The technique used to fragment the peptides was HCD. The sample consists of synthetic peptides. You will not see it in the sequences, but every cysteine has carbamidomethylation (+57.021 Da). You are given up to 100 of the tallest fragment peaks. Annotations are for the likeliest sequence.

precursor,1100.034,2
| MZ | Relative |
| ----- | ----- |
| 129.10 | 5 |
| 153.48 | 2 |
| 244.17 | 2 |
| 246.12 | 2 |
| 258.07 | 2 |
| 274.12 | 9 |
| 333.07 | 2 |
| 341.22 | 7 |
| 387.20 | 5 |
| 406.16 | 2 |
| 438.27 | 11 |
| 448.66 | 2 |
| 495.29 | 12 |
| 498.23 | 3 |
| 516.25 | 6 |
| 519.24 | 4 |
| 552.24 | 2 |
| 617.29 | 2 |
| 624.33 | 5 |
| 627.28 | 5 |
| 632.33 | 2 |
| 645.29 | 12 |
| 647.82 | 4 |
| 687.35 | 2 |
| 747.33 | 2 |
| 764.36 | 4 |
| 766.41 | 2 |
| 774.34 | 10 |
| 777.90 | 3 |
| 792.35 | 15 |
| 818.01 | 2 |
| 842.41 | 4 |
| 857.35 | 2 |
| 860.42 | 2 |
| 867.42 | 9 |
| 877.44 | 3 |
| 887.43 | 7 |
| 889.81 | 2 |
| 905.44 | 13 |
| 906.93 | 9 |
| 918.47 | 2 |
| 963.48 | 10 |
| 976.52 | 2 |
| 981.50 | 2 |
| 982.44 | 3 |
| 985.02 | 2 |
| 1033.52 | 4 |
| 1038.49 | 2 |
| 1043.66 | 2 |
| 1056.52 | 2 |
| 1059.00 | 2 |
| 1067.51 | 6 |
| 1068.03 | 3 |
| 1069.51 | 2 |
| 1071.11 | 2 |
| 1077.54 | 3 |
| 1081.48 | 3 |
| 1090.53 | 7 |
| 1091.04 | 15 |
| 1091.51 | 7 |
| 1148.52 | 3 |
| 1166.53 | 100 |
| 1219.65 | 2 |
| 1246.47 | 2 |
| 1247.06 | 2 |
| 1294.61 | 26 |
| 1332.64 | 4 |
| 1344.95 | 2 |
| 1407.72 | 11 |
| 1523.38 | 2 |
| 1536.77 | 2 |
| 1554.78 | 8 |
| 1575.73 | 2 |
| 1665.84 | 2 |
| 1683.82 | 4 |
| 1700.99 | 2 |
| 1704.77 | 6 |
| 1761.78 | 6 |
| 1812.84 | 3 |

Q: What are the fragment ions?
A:
1166.53 y11
1294.61 y12
1091.04 prec-H2O(2+)
792.35 b6
905.44 b7
495.29 y5
645.29 b5
438.27 y4
1407.72 y13
963.48 y17(2+)
774.34 b6-H2O
867.42 y8
274.12 b2
906.93 y16(2+)
1554.78 y14
341.22 y3
887.43 b7-H2O
1091.51 prec-NH3(2+)
516.25 b4
1704.77 b14
1761.78 b15
387.20 b3
129.10 y1-H2O
624.33 y6
627.28 b5-H2O
1033.52 b8
1332.64 b11
519.24 int LEEF
647.82 y12(2+)
1683.82 y15
764.36 a6
842.41 y15(2+)
877.44 a7
777.90 y14(2+)
1148.52 y11-H2O
1812.84 y16
498.23 b4-H2O
982.44 y9
1575.73 b13
617.29 a5
1536.77 y14-H2O
406.16 int EEF
1056.52 y18(2+)
1665.84 y15-H2O
244.17 y2
246.12 a2

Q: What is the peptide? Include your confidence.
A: SWLEEFLKPSDNEEGPPPK
How sure: 99%

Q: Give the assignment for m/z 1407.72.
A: You are looking at y13 at m/z 1407.72, which corresponds to the last 13 residues (LKPSDNEEGPPPK), charge 1+.

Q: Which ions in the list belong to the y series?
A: y2, y3, y4, y5, y6, y8, y9, y11, y12, y13, y14, y15, y16, y17 and y18.